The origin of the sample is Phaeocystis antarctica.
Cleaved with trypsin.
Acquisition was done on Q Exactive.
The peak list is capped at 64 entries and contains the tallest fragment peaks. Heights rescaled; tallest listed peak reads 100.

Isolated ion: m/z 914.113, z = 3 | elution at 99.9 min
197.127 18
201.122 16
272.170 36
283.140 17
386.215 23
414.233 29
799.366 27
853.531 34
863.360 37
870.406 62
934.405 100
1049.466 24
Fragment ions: [(272.170, "y2"), (386.215, "y3"), (863.360, "y7"), (934.405, "y8"), (414.233, "b5"), (799.366, "y7-CH4SO"), (870.406, "y8-CH4SO"), (283.140, "b4-H2O"), (197.127, "int. PV"), (201.122, "int. SI")]
Possible identities:
- AATGLPVFDSITTSNAFIASM(+15.99)QDNPR	0.60
Observed mass: 2739.317 Da